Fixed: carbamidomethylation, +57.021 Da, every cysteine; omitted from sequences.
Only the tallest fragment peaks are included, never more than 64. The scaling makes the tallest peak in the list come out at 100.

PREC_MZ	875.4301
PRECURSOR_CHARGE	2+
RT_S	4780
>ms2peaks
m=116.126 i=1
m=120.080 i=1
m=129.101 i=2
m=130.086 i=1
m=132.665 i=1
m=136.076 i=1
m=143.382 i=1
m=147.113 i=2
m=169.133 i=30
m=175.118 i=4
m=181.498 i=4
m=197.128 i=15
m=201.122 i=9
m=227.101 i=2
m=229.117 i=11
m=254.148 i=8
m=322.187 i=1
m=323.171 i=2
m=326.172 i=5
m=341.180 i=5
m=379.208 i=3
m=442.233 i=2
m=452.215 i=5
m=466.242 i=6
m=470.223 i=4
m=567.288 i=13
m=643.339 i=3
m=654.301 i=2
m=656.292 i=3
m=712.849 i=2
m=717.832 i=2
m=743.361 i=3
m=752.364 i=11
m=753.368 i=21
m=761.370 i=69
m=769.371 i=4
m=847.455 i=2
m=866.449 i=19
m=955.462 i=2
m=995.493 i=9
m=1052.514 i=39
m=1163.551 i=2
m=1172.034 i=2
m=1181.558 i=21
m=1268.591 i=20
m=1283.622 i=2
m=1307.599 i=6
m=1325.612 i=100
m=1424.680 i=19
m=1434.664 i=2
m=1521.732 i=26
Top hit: VEPVGSEGELWTSGFR
Posterior probability: 99%
Competing matches: none
Mods: none; Chemical formula: C78H116N20O26; Share of listed intensity explained: 91%; Cleavages seen: 14 of 15; From protein: Transmembrane protein (TGME49_246580, A0A125YJ87); Position in protein: 193-208; Neutral mass: 1748.846 Da; Order not shown by the fragments: V1-E2
Assignments: 1325.61 [y(12)], 761.37 [y(14) 2+], 1052.51 [y(9)], 169.13 [internal PV-CO], 1521.73 [y(14)], 1181.56 [y(10)], 753.37 [y(6)], 1268.59 [y(11)], 866.45 [y(7)], 1424.68 [y(13)], 197.13 [internal PV], 567.29 [y(5)], 229.12 [b(2)], 752.36 [y(14)-H2O 2+], 995.49 [y(8)], 201.12 [a(2)], 254.15 [internal PVG], 466.24 [y(4)], 1307.60 [y(12)-H2O], 326.17 [b(3)], 341.18 [internal PVGS], 470.22 [internal PVGSE], 175.12 [y(1)], 379.21 [y(3)], 1163.55 [y(10)-H2O], 227.10 [internal EP], 712.85 [y(13) 2+], 654.30 [y(12)-H2O 2+], 322.19 [y(2)], 120.08 [imm F]

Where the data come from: Species: Toxoplasma gondii ME49. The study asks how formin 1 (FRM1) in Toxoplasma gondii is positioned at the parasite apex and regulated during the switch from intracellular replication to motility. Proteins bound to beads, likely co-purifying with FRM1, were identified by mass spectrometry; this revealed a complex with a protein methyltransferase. Conditions of this sample: strain: ME49; extract: in-gel tryptic digest. The proteins had been digested by trypsin. These spectra were measured on Orbitrap Eclipse.